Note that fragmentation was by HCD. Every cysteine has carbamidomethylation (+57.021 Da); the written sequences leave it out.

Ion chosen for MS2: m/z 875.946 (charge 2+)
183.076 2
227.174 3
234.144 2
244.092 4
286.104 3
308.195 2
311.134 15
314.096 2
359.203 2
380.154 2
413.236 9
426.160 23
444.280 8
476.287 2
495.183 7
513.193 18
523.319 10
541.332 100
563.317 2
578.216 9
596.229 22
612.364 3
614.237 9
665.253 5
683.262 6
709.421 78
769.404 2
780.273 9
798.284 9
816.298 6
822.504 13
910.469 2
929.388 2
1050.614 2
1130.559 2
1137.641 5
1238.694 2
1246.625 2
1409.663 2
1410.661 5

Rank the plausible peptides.
[-17.0265]-QAQDSTSDLIPAPPLSK
Match confidence: 99%
Other candidates: none in contention

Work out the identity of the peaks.
y5 at 541.332 | y7 at 709.421 | b4 at 426.160 | b6-H2O at 596.229 | b5 at 513.193 | b3 at 311.134 | y8 at 822.504 | y5-H2O at 523.319 | b8-H2O at 798.284 | b6 at 614.237 | y4 at 444.280 | b5-H2O at 495.183 | b7-H2O at 683.262 | b8 at 816.298 | y11 at 1137.641 | QD internal at 244.092 | y6 at 612.364 | LI internal at 227.174 | y2 at 234.144 | b2 at 183.076 | PAPPLS internal at 563.317 | PPL internal at 308.195 | y12 at 1238.694 | y10 at 1050.614 | PAPPL internal at 476.287 | b9 at 929.388

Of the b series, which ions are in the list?
b2, b3, b4, b5, b6, b8 and b9.

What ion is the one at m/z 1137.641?
mz=1137.641; ion=y11; description=the last 11 residues (SDLIPAPPLSK), charge 1+

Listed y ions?
y2, y4, y5, y6, y7, y8, y10, y11 and y12.

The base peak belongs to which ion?
That's y5 at m/z 541.332, in other words the last 5 residues (PPLSK), charge 1+.